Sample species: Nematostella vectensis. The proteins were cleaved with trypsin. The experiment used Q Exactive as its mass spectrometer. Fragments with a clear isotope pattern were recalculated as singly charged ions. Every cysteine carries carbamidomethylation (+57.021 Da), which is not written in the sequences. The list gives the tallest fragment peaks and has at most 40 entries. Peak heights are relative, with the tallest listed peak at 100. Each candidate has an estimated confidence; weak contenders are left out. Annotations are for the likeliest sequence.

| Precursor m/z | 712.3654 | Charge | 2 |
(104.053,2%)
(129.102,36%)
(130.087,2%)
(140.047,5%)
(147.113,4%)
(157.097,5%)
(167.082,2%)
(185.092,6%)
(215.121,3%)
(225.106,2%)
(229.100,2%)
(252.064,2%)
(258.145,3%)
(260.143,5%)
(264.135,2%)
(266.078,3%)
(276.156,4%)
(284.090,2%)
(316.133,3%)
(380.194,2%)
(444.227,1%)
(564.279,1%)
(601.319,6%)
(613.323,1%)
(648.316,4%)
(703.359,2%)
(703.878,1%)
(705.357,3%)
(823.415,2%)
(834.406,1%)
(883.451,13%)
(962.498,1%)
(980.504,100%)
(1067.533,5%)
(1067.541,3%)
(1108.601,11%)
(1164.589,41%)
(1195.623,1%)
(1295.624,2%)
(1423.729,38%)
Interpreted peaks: {"y(9)": 980.504, "y(11)": 1164.589, "precursor": 1423.729, "y(1)-H2O": 129.102, "y(8)": 883.451, "y(5)": 601.319, "internal PS": 185.092, "b(2)": 260.143, "y(10)": 1067.533, "internal PS-CO": 157.097, "y(1)": 147.113, "y(2)": 276.156, "y(12)^2": 648.316, "internal MPS": 316.133, "y(2)-H2O": 258.145, "immonium M": 104.053, "internal PS-H2O": 167.082, "b(8)": 823.415, "precursor-H2O^2": 703.359, "internal PPGQ": 380.194, "y(12)": 1295.624, "internal MP": 229.100, "y(1)-NH3": 130.087, "b(4)": 444.227, "internal PSPPGQ": 564.279, "y(9)-H2O": 962.498}
Likeliest peptide: KMPSPPGQPVEEK
Assignment confidence: 99%
Modifications: none; Monoisotopic mass: 1422.7177 Da; Mass error: -1.0 ppm; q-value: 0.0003; Protein's organism: Nematostella vectensis; Order not shown by the fragments: P6-Q8, P9-E11